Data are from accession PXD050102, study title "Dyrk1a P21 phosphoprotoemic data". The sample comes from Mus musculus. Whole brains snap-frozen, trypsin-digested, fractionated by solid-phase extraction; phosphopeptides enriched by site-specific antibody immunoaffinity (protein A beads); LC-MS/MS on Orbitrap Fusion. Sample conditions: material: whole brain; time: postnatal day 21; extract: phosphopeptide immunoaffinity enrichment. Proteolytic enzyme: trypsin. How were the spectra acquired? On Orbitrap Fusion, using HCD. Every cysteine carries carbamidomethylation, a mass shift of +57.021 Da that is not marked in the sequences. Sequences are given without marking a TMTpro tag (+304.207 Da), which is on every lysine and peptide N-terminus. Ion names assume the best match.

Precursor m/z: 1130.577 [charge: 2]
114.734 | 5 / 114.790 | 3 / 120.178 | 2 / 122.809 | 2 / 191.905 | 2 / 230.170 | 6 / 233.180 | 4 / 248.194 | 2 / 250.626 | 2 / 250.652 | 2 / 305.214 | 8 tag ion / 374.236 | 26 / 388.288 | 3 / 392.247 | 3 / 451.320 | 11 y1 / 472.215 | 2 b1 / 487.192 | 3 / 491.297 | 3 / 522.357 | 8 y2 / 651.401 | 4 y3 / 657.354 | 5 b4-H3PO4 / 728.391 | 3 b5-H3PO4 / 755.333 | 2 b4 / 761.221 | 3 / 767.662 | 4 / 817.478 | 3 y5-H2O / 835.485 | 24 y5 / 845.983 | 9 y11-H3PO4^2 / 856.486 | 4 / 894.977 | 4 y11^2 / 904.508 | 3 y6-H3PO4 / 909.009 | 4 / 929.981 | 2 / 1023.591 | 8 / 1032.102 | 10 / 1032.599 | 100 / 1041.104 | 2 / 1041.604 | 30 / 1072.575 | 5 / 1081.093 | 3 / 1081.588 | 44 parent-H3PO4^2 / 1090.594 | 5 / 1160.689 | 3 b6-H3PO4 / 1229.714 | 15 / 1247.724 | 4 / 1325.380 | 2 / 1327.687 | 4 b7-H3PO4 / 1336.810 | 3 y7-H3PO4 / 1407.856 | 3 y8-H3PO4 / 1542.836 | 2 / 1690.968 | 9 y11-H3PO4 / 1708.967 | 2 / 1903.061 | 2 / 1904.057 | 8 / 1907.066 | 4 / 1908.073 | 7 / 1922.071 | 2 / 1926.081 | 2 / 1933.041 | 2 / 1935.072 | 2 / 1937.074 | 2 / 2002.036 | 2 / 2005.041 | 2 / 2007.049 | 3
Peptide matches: {"S(ph)PGEAKS(ph)PSEAK": "high"}
Modifications: phosphorylation on S1 and phosphorylation on S7; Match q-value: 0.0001; Protein match: Neurofilament heavy polypeptide (Nefh, P19246); Protein's organism: Mus musculus; Observed mass: 2259.139 Da; Order taken from the database: P2-E4, A5-S7, P8-S9